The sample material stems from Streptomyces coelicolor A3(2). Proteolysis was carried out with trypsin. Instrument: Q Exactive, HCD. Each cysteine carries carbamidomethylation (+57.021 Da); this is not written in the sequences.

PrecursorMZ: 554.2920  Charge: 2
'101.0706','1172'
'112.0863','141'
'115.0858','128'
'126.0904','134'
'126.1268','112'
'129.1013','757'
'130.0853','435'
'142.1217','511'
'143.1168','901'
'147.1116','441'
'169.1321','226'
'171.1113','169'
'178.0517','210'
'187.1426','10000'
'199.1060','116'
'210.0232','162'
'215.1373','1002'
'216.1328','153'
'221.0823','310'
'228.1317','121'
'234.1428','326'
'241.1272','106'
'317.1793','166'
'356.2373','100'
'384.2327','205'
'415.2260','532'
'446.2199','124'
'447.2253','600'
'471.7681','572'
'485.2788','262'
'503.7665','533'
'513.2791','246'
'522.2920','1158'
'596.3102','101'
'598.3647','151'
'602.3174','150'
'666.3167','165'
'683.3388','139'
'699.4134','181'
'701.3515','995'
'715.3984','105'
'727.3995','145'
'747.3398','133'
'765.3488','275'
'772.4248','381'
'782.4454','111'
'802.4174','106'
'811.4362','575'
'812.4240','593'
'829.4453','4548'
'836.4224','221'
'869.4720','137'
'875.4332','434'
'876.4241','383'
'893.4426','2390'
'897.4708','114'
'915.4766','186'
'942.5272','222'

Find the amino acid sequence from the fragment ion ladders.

In neutral form, the 2+ precursor at m/z 554.2920 has a mass of 1106.569 Da.

The y ions, taken from the C-terminus, build up from water plus a proton (19.018):
y1 147.1116: +128.0938 = K
y2 234.1428: +87.0312 = S
y? 666.3167: +432.1739 = a gap, left open
y? 836.4224: +170.1057 = perhaps A + V, or G + L/I (order unknown)
y? 893.4426: +57.0202 = G
Between the last y ion and the whole peptide (MH+): 214.13 = perhaps L/I + T (order unknown)

b ions: N-terminus first, starting mass one proton (1.007):
b2 215.1373: +214.1300 = perhaps L/I + T (order unknown)
b? 598.3647: +383.2274 = a gap, left open
b? 727.3995: +129.0348 = E
From the final b ion to the whole peptide (MH+ minus water): 362.17 = a gap, left open

Given the precursor mass, the b ion at 598.3647 and the y ion at 666.3167 break bonds that are 156.10 apart: R
Given the precursor mass, the b ion at 727.3995 and the y ion at 234.1428 break bonds that are 147.04 apart: M(+15.99)

Result: [gap 214.1300]G[gap 170.1057]REM[Oxidation]SK, incomplete where a mass is shown.

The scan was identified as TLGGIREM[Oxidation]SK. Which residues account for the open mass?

TL accounts for the 214.1300 gap (calc. 214.132).
GI accounts for the 170.1057 gap (calc. 170.106).
Its calculated mass is 1106.575 Da, and the precursor gives 1106.569.

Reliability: 99%
What each peak is: [(112.0863, "Imm-R-NH3"), (129.1013, "y1-H2O"), (130.0853, "y1-NH3"), (143.1168, "int. LG-CO"), (147.1116, "y1"), (171.1113, "int. LG"), (187.1426, "a2"), (215.1373, "b2"), (216.1328, "y2-H2O"), (228.1317, "int. LGG"), (234.1428, "y2"), (317.1793, "y3-CH4SO"), (384.2327, "int. GGIR"), (415.2260, "y8-CH4SO(2+)"), (446.2199, "y4-CH4SO"), (447.2253, "y8(2+)"), (471.7681, "y9-CH4SO(2+)"), (503.7665, "y9(2+)"), (522.2920, "parent-CH4SO(2+)"), (598.3647, "b6"), (602.3174, "y5-CH4SO"), (666.3167, "y5"), (699.4134, "a7"), (715.3984, "y6-CH4SO"), (727.3995, "b7"), (772.4248, "y7-CH4SO"), (829.4453, "y8-CH4SO"), (836.4224, "y7"), (875.4332, "y8-H2O"), (876.4241, "y8-NH3"), (893.4426, "y8"), (897.4708, "b9-CH4SO"), (942.5272, "y9-CH4SO")]